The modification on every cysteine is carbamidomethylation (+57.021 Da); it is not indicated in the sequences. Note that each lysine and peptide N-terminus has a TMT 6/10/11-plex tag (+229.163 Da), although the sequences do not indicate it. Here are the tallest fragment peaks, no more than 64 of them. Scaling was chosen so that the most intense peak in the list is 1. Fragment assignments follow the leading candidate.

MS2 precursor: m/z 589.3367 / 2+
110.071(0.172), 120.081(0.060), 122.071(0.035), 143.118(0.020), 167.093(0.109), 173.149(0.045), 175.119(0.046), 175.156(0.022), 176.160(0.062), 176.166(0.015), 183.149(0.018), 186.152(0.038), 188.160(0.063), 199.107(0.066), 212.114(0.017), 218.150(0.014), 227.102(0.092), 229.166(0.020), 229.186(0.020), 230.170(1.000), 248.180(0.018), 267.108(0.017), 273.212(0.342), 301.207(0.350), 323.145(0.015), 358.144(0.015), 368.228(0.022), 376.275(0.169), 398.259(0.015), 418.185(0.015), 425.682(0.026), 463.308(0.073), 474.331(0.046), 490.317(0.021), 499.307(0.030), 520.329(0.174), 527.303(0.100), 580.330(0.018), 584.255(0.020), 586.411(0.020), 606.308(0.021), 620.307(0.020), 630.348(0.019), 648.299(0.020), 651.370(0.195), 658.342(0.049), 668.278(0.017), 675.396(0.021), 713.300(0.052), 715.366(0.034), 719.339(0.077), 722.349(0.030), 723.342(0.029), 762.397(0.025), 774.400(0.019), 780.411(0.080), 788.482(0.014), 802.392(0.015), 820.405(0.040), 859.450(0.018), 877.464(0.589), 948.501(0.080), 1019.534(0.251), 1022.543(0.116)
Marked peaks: 376.275 [y1 +K], 463.308 [y2 +S], 520.329 [y3 +G], 651.370 [y4 +M], 780.411 [y5 +E], 877.464 [y6 +P], 301.207 [b1 +A], 398.259 [b2 +P], 527.303 [b3 +E], 658.342 [b4 +M], 715.366 [b5 +G], 802.392 [b6 +S], 762.397 [y5-H2O], 859.450 [y6-H2O], 273.212 [a1], 499.307 [a3], 630.348 [a4], 774.400 [a6], 580.330 [precursor-H2O²⁺], 199.107 [int. PE-CO], 227.102 [int. PE], 358.144 [int. PEM], 230.170 [tag ion]
Shortlist:
1) APEMGSK: almost certain
Precursor mass error: +0.9 ppm; Bonds covered: 6 of 6; Source protein: rRNA biogenesis protein RRP5 (Rrp5, Q9VC94); Protein positions: 855-861; Measured neutral mass: 1176.659 Da; Residues whose order the peaks leave open: none

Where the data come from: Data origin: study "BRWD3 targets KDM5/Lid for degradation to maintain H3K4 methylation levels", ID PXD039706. Source organism: Drosophila melanogaster. The sample: material: embryos; time: 18-24 h after egg laying; extract: anti-HA immunoprecipitation; mixed conditions: BRWD3-HA IP and Oregon-R control IP, 3 replicates each. Digestion was done with trypsin. The peptide ions were fragmented by HCD; the mass spectrometer was Orbitrap Fusion.